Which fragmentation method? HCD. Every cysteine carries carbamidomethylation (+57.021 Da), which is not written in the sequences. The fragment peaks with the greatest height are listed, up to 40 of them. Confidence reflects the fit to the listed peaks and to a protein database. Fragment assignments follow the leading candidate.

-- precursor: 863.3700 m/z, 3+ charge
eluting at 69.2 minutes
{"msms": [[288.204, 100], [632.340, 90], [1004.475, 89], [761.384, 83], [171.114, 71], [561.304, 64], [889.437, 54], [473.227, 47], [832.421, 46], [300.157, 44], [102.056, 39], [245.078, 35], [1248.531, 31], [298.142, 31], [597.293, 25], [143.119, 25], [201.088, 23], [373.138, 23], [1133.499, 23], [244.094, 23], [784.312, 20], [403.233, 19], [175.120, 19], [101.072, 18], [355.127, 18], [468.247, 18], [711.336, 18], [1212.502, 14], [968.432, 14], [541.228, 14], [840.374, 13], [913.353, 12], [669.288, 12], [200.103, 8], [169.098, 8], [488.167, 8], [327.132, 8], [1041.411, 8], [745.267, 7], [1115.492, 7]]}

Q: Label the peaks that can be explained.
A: {"y1 +R": 175.120, "y2 +L": 288.204, "y3 +D": 403.233, "y5 +SA": 561.304, "y6 +A": 632.340, "y7 +E": 761.384, "y8 +A": 832.421, "y9 +G": 889.437, "y10 +N(deam)": 1004.475, "y12 +DE": 1248.531, "b2 +VA": 171.114, "b3 +E": 300.157, "b5 +PA": 468.247, "b6 +E": 597.293, "b7 +N": 711.336, "b8 +E": 840.374, "b9 +Q": 968.432, "b11 +DE": 1212.502, "y11-H2O": 1115.492, "a2": 143.119, "PA internal": 169.098, "AE internal": 201.088, "EN internal": 244.094, "DE internal": 245.078, "AEP internal": 298.142, "ENE-H2O internal": 355.127, "ENE internal": 373.138, "DEQD internal": 488.167, "PAENE internal": 541.228, "PAENEQ internal": 669.288, "imm(Q)": 101.072, "imm(E)": 102.056}

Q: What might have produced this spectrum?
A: VAEPAENEQDEQDEN(deam)GAEASADLR
Certainty: 99%

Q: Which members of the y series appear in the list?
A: y1, y2, y3, y5, y6, y7, y8, y9, y10 and y12.

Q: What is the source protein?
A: Moesin (MSN, P26038), residues 472 to 495.